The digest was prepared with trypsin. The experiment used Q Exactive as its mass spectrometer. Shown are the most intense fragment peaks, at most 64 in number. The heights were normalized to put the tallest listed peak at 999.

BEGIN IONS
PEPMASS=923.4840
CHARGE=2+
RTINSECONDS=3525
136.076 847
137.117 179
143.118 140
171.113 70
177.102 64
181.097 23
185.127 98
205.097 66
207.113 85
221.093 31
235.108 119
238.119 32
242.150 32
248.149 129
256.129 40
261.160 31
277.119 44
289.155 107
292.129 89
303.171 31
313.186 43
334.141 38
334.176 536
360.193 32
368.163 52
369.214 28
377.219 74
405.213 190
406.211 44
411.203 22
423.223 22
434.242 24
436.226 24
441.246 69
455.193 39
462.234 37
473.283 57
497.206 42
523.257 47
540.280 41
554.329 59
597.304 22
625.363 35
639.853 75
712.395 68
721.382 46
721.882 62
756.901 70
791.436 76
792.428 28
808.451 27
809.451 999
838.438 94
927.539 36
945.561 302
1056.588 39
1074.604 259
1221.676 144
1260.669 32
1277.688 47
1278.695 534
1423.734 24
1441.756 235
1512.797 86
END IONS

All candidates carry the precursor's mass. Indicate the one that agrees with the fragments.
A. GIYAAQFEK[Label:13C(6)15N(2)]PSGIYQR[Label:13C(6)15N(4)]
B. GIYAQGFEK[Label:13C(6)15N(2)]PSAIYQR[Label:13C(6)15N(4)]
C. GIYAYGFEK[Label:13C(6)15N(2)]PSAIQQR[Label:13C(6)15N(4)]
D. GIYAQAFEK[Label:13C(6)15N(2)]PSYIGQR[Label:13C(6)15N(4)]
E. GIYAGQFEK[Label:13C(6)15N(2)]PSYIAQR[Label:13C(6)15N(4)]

C
Count of matched b and y ions: 10 for A, 10 for B, 21 for C, 10 for D and 11 for E.

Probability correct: 0.99
Matched peaks: 136.076 -> imm Y, 143.118 -> a2, 171.113 -> b2, 177.102 -> internal GF-CO, 185.127 -> y1, 205.097 -> internal GF, 207.113 -> internal YA-CO, 221.093 -> internal YG, 235.108 -> internal YA, 238.119 -> internal PSA-H2O, 242.150 -> internal IQ, 256.129 -> internal PSA, 277.119 -> internal FE, 292.129 -> internal AYG, 313.186 -> y2, 334.141 -> internal GFE, 334.176 -> b3, 368.163 -> internal YGF, 369.214 -> internal PSAI, 377.219 -> a4, 405.213 -> b4, 441.246 -> y3, 455.193 -> internal YAYG, 473.283 -> y8^2+, 497.206 -> internal YGFE, 554.329 -> y4, 625.363 -> y5, 639.853 -> y11^2+, 712.395 -> y6, 721.382 -> y12^2+, 721.882 -> y12^2+ iso1, 756.901 -> y13^2+, 791.436 -> y7-H2O, 792.428 -> y7-NH3, 809.451 -> y7, 838.438 -> y14^2+, 945.561 -> y8, 1056.588 -> y9-H2O, 1074.604 -> y9, 1221.676 -> y10, 1278.695 -> y11, 1423.734 -> y12-H2O, 1441.756 -> y12, 1512.797 -> y13